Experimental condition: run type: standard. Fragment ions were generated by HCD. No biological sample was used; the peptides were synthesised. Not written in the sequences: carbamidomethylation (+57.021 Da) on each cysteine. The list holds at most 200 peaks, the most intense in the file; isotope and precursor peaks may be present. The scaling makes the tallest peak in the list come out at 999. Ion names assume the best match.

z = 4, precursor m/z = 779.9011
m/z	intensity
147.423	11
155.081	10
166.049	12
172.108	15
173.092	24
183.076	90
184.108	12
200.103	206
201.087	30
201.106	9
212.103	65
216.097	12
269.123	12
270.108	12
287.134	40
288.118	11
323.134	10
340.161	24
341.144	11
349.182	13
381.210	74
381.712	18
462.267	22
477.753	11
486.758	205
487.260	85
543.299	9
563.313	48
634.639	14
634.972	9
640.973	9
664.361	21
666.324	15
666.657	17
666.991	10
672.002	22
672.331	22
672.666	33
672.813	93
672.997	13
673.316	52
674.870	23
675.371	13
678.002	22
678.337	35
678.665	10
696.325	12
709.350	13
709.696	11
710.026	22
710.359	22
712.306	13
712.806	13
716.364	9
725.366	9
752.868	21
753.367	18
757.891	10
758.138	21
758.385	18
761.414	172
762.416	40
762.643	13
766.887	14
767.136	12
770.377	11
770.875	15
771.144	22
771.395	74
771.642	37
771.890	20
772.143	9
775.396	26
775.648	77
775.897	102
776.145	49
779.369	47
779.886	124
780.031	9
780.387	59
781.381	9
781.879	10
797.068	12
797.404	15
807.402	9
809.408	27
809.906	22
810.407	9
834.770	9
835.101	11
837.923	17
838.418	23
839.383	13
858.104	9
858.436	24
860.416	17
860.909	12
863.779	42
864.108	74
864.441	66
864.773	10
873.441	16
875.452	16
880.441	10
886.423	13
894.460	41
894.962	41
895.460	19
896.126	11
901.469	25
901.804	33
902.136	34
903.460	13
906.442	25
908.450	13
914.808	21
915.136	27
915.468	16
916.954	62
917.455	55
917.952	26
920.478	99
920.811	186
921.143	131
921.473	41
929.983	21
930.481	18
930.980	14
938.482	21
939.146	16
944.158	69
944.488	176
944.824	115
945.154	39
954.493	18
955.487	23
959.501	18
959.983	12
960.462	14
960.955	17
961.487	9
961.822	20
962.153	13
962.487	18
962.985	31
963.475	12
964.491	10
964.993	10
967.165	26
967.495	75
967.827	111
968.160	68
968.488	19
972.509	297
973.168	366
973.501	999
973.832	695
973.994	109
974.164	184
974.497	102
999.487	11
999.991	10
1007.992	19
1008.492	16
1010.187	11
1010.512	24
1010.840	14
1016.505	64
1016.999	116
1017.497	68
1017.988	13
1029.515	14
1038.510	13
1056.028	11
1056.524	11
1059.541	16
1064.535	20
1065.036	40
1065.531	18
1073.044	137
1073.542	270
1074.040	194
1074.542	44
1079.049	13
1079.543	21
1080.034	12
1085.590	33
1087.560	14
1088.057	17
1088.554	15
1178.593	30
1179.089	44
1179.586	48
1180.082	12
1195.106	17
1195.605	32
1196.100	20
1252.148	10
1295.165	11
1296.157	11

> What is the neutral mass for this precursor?
3115.575 Da, obtained as 4 × (m/z − 1.00728).

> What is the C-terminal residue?
It is arginine (R).

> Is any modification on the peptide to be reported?
No modifications to list.

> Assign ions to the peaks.
y3 349.182
y4 462.267
y5 563.313
y6 664.361
y7 761.414
y7(2+) 381.210
y8 875.452
y9 972.509
y9(2+) 486.758
y10 1085.590
y10(2+) 543.299
y20(2+) 1087.560
y22(2+) 1195.106
y22(3+) 797.068
y23(3+) 834.770
y24(2+) 1295.165
y24(3+) 863.779
y25(3+) 901.469
y26(3+) 920.478
y27(3+) 944.158
y28(3+) 973.168
b2 200.103
b3 287.134
b20(2+) 1016.505
b20(3+) 678.002
b21(2+) 1073.044
b23(2+) 1178.593
y8-NH3 858.436
y9-H2O 954.493
y9-NH3 955.487
y9-H2O(2+) 477.753
y19-NH3(2+) 1010.512
y20-NH3(2+) 1079.049
b2-NH3 183.076
b3-H2O 269.123
b3-NH3 270.108
b4-H2O 340.161
b4-NH3 341.144
b20-NH3(2+) 1007.992
b21-NH3(2+) 1064.535
a2 172.108
parent-H2O(4+) 775.396
parent-NH3(4+) 775.648
int. PN-CO 184.108
int. PN 212.103
int. QS 216.097
b2 isotope 201.106
y7(2+) isotope 381.712
y9(2+) isotope 487.260
b20(3+) isotope 678.337
y7 isotope 762.416
parent-NH3(4+) isotope 775.897
parent-NH3(4+) 2nd isotope 776.145
y22(3+) isotope 797.404
y23(3+) isotope 835.101
y24(3+) isotope 864.108
y24(3+) 2nd isotope 864.441
y24(3+) 3rd isotope 864.773
y25(3+) isotope 901.804
y25(3+) 2nd isotope 902.136
y26(3+) isotope 920.811
y26(3+) 2nd isotope 921.143
y26(3+) 3rd isotope 921.473
y27(3+) isotope 944.488
y27(3+) 2nd isotope 944.824
y27(3+) 3rd isotope 945.154
y28(3+) isotope 973.501
y28(3+) 2nd isotope 973.832
y28(3+) 3rd isotope 974.164
b20-NH3(2+) isotope 1008.492
b20(2+) isotope 1016.999
b20(2+) 2nd isotope 1017.497
b21-NH3(2+) isotope 1065.036
b21-NH3(2+) 2nd isotope 1065.531
b21(2+) isotope 1073.542
b21(2+) 2nd isotope 1074.040
b21(2+) 3rd isotope 1074.542
y20-NH3(2+) isotope 1079.543
y20(2+) isotope 1088.057
y20(2+) 2nd isotope 1088.554
b23(2+) isotope 1179.089
b23(2+) 2nd isotope 1179.586
b23(2+) 3rd isotope 1180.082
y22(2+) isotope 1195.605
y22(2+) 2nd isotope 1196.100

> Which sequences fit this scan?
{"AQSAGLSISQHLLSGCHGNIIPNPTTLSSR": "99%"}